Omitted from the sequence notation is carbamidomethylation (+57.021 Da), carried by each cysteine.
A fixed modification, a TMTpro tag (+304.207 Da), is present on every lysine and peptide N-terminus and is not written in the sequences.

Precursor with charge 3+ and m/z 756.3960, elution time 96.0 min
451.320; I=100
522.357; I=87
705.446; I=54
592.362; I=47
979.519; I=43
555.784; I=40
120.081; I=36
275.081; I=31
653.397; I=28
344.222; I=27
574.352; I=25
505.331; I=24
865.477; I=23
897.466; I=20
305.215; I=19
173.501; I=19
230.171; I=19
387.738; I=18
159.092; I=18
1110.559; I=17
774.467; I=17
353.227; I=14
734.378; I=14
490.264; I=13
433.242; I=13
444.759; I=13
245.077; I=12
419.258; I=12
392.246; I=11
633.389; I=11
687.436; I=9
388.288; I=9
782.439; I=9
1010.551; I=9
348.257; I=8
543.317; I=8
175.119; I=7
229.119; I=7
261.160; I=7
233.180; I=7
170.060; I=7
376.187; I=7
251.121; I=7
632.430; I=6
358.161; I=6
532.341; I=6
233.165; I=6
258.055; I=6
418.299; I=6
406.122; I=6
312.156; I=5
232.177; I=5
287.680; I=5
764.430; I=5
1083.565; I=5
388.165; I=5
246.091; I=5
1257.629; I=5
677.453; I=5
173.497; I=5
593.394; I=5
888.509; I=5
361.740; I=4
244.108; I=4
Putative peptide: SLSLCNMFLDEMAK (confidence 0.99)
PTMs: only the fixed ones | Molecular formula: C86[13C]14H165N19[15N]4O29S3 | Calculated monoisotopic mass: 2266.1657 Da | Error: +0.2 ppm | Cleavages seen: 13 of 13 | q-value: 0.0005 | Protein: Nck-associated protein 1 (Nckap1, P55161) | Protein positions: 595-608 | Organism: Rattus norvegicus | Observed mass: 2266.166 Da
Fragment matches:
ion	m/z
imm(F)	120.08
internal-LD	229.12
internal-FL-CO	233.17
internal-DE	245.08
internal-NM	246.09
internal-FL	261.16
internal-CN	275.08
whole tag	305.22
internal-LDE	358.16
internal-FLD	376.19
internal-LCN	388.17
b1	392.25
internal-CNM	406.12
y1	451.32
b2	505.33
y2	522.36
b3-H2O	574.35
b3	592.36
y3	653.40
a4	677.45
b4-H2O	687.44
b4	705.45
y4-H2O	764.43
y4	782.44
b5	865.48
y5	897.47
b6	979.52
y6	1010.55
b7	1110.56
b8	1257.63

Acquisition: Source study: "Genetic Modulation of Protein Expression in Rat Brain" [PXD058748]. Sampled organism(s): Rattus norvegicus. Enzymatic digestion was performed using trypsin. Instrument: Orbitrap Fusion, HCD.